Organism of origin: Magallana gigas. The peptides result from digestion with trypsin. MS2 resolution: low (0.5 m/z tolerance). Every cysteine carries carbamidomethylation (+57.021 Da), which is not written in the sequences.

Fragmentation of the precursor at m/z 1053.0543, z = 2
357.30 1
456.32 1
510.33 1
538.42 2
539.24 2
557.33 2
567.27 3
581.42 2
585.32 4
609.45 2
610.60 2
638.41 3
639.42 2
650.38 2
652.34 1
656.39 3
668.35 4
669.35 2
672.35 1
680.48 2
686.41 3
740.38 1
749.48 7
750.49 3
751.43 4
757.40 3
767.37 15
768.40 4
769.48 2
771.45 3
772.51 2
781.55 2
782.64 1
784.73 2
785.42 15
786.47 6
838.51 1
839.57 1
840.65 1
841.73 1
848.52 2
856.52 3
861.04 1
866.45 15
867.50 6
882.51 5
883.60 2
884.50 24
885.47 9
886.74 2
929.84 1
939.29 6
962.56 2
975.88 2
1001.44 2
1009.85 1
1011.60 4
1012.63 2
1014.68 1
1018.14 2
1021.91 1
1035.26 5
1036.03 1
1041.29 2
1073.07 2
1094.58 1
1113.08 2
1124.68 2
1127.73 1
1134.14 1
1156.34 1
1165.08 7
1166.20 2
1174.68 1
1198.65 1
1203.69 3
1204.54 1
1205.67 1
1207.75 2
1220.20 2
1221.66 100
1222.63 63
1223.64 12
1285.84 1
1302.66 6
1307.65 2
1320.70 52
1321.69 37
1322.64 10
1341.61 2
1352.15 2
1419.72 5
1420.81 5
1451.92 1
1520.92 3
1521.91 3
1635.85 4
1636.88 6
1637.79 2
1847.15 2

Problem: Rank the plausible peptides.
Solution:
1. EVAGLDTVVPLETTAAYDIK (confidence 0.99)

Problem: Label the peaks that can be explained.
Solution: 557.33 (a6), 567.27 (b6-H2O), 585.32 (b6), 668.35 (b7-H2O), 680.48 (y6), 686.41 (b7), 757.40 (a8), 767.37 (b8-H2O), 785.42 (b8), 786.47 (b8 isotope), 856.52 (a9), 866.45 (b9-H2O), 867.50 (b9-H2O isotope), 882.51 (y8), 883.60 (y8 isotope), 884.50 (b9), 885.47 (b9 isotope), 1011.60 (y9), 1012.63 (y9 isotope), 1203.69 (y11-H2O), 1204.54 (y11-H2O isotope), 1221.66 (y11), 1222.63 (y11 isotope), 1302.66 (y12-H2O), 1320.70 (y12), 1321.69 (y12 isotope), 1419.72 (y13), 1420.81 (y13 isotope), 1520.92 (y14), 1521.91 (y14 isotope), 1635.85 (y15)

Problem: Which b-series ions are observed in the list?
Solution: b6, b7, b8 and b9.

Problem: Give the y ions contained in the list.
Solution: y6, y8, y9, y11, y12, y13, y14 and y15.